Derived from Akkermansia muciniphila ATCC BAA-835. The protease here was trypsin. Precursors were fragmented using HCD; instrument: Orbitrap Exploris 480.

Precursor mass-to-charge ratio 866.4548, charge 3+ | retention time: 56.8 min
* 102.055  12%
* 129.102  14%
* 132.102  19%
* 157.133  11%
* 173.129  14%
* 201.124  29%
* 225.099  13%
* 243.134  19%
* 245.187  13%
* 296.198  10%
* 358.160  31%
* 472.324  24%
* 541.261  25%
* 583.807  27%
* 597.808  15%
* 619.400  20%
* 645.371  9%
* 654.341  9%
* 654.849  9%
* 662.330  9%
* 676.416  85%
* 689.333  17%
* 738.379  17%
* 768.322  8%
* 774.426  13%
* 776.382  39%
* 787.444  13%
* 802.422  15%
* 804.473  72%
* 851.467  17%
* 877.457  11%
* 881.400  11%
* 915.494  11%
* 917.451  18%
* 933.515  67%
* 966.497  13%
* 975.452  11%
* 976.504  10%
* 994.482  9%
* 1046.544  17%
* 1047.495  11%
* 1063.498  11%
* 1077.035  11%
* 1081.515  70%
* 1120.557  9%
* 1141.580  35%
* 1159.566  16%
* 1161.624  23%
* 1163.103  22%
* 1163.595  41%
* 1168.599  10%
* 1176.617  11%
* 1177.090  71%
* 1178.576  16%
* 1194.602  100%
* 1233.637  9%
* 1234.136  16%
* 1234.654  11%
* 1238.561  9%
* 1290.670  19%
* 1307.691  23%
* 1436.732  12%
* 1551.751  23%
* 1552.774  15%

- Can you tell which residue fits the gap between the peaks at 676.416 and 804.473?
  gap=128.057; residue=glutamine (Q); residue mass=128.059

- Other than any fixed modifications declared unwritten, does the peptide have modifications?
  Modifications to report: none.

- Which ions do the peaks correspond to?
  Imm-E (102.055), y_1 (132.102), a_2 (173.129), b_2 (201.124), int(LE) (243.134), y_2 (245.187), b_3-H2O (296.198), int(LED) (358.160), y_4 (472.324), b_10^2 (541.261), b_11^2 (597.808), y_5 (619.400), b_12^2 (654.341), y_6 (676.416), b_7 (738.379), b_14^2 (776.382), y_7-NH3 (787.444), y_7 (804.473), b_8 (851.467), y_8-H2O (915.494), y_8 (933.515), b_9 (966.497), b_10 (1081.515), b_20^2 (1141.580), y_10 (1161.624), b_21^2 (1177.090), b_11 (1194.602), b_22^2 (1233.637), y_22-NH3^2 (1234.136), y_11 (1290.670), b_12 (1307.691), b_13 (1436.732), b_14 (1551.751)

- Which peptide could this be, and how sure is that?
  LSIGTEHIDDILEDLEQGFRAIL, 0.99

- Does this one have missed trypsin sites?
  Missed cleavages: 1; C-terminal to R20.

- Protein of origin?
  O-acetylhomoserine/O-acetylserine sulfhydrylase (Amuc_2013, B2UP52), residues 406 to 428.

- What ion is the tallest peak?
  The peak at m/z 1194.602 is assigned to b_11, which represents the first 11 residues (LSIGTEHIDDI), charge 1+.

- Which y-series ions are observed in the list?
  y1, y2, y4, y5, y6, y7, y8, y10 and y11.